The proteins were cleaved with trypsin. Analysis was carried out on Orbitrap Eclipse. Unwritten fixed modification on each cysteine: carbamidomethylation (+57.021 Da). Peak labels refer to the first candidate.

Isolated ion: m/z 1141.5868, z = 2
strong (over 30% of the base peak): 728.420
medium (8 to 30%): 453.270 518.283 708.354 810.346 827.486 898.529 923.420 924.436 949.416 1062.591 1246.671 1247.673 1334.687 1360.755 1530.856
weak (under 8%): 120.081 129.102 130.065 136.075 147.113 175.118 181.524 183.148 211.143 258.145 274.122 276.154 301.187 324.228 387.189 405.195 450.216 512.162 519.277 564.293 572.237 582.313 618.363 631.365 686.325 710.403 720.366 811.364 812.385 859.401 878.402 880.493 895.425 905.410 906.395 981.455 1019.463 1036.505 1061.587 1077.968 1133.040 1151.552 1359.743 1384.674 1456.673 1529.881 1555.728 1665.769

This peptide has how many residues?
It has 20 residues.

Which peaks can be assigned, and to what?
{"Imm-F": 120.081, "y1-H2O": 129.102, "Imm-Y": 136.075, "y1": 147.113, "internal PI-CO": 183.148, "internal PI": 211.143, "y2-H2O": 258.145, "b2": 274.122, "y2": 276.154, "internal PIL": 324.228, "y3-H2O": 387.189, "y3": 405.195, "internal PILE": 453.270, "internal CGFM[+15.9949]": 512.162, "y4": 518.283, "internal PILEE": 582.313, "y5": 631.365, "y6-H2O": 710.403, "y6": 728.420, "y7": 827.486, "y8": 898.529, "b8-H2O": 905.410, "b8-NH3": 906.395, "b8": 923.420, "b9-NH3": 1019.463, "b9": 1036.505, "y9": 1061.587, "y9 13C": 1062.591, "y11": 1246.671, "y11 13C": 1247.673, "y12": 1359.743, "y14": 1529.881}

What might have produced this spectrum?
LCGFM[+15.9949]QGLIGQYAVPILEEK
Match probability: 0.99

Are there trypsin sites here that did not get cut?
No missed cleavages.

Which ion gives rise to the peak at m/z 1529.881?
That peak, m/z 1529.881, is y14: the last 14 residues (GLIGQYAVPILEEK), charge 1+.

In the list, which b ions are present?
b2, b8 and b9.